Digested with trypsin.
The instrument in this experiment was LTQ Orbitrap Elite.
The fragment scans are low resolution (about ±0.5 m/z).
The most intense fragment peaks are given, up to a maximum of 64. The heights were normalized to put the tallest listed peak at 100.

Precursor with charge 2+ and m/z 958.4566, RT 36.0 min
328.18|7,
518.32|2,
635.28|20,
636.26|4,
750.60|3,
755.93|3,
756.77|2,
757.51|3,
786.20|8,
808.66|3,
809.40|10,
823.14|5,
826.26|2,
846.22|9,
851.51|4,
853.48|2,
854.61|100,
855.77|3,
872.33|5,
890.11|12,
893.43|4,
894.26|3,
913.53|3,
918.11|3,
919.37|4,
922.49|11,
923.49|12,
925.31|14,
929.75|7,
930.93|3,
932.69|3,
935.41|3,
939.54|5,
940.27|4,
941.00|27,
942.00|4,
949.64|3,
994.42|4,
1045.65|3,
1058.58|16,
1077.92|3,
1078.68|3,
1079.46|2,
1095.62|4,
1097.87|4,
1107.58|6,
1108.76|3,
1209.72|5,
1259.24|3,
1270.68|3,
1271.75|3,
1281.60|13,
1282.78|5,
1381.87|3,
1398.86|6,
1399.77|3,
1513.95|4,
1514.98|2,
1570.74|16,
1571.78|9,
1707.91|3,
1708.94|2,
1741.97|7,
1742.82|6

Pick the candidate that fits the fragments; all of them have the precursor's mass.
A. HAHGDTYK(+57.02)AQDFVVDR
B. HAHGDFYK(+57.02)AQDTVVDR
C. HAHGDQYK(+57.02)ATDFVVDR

Option C: HAHGDQYK(+57.02)ATDFVVDR. Matching b and y ions: 14 for A, 10 for B and 19 for C.

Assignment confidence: high, 90%
Fragment ions: b3-H2O (328.18), b5 (518.32), y5 (635.28), y5 iso1 (636.26), y12²⁺ (757.51), b7 (809.40), y7 (851.51), y14²⁺ (854.61), y15²⁺ (890.11), y8 (922.49), parent-H2O²⁺ (949.64), b8 (994.42), y9 (1107.58), y9 iso1 (1108.76), y10 (1270.68), y10 iso1 (1271.75), b11 (1281.60), b11 iso1 (1282.78), y11 (1398.86), y11 iso1 (1399.77), y13 (1570.74), y13 iso1 (1571.78), y14 (1707.91), y14 iso1 (1708.94), b15 (1741.97), b15 iso1 (1742.82)